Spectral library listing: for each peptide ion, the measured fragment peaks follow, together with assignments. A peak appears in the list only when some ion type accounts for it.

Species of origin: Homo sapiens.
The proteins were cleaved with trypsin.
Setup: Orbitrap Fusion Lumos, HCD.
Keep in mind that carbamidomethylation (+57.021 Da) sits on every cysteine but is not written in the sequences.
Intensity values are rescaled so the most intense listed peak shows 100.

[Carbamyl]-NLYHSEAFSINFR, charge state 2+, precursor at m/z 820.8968
110.072[14] [imm H]
136.076[35] [imm Y]
158.057[40] [b1]
175.120[40] [y1]
271.141[44] [b2]
595.293[16] [y10-H2O++]
604.299[18] [y10++]
783.420[18] [y6]
854.457[33] [y7]
983.497[32] [y8]
1070.530[100] [y9]
1207.589[50] [y10]
Confidence: high, 85%

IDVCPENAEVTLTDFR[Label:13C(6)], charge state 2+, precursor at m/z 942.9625
133.043[19] [imm C(cam)]
181.140[10] [y1]
199.108[7] [internal-PE-CO]
201.124[9] [a2]
227.103[11] [internal-PE]
229.119[42] [b2]
232.112[4] [internal-VC-CO]
260.107[6] [internal-VC]
300.192[4] [a3]
311.182[6] [y2-NH3]
328.188[22] [b3]
328.208[100] [y2]
341.146[14] [internal-PEN]
375.134[5] [internal-DVC]
387.134[9] [internal-CPE]
412.184[9] [internal-PENA]
443.236[6] [y3]
541.227[9] [internal-PENAE]
544.284[9] [y4]
640.294[5] [internal-PENAEV]
657.368[9] [y5]
758.416[25] [y6]
857.485[25] [y7]
986.528[23] [y8]
1057.565[19] [y9]
1154.583[4] [y10-NH3]
1171.608[21] [y10]
1300.651[9] [y11]
1379.695[4] [y12-H2O]
1380.686[6] [y12-NH3]
1397.704[73] [y12]
Confidence: very high, 99%